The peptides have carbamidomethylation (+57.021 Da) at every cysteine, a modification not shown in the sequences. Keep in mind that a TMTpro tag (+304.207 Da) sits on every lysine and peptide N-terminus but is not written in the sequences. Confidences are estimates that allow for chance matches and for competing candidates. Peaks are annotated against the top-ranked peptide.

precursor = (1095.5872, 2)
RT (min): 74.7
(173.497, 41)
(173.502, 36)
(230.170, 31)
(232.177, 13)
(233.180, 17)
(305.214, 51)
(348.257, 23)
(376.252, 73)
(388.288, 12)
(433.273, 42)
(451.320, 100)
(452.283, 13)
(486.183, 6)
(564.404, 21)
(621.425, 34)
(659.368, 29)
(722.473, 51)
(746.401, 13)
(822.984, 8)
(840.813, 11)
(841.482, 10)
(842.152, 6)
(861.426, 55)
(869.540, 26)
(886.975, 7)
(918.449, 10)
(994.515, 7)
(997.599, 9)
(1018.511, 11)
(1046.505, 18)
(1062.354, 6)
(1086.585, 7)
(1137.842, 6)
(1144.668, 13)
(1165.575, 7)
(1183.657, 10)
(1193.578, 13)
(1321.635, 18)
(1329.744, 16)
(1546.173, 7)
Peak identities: y1 +K at 451.320, y2 +I at 564.404, y3 +G at 621.425, y4 +T at 722.473, y5 +F at 869.540, y6 +Q at 997.599, y7 +F at 1144.668, y9 +GQ at 1329.744, b1 +A at 376.252, b2 +G at 433.273, b4 +PE at 659.368, b5 +S at 746.401, b6 +D at 861.426, b7 +G at 918.449, b8 +Q at 1046.505, b9 +F at 1193.578, b10 +Q at 1321.635, a1 at 348.257, a8 at 1018.511, a9 at 1165.575, prec-H2O++ at 1086.585, PESDG internal at 486.183, intact tag at 305.214
Hits:
1. AGPESDGQFQFTGIK (prob. 99%)
Chemical formula: C86[13C]14H154N20[15N]4O30
Explained intensity: 73%
Cleavages seen: 13 of 14
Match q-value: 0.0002
Precursor neutral mass: 2189.160 Da
Stretches of unproven order: P3-E4

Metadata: Organism of origin: Rattus norvegicus. Sample conditions: material: whole brain. The proteins underwent trypsin digestion. Measured on Orbitrap Fusion (HCD).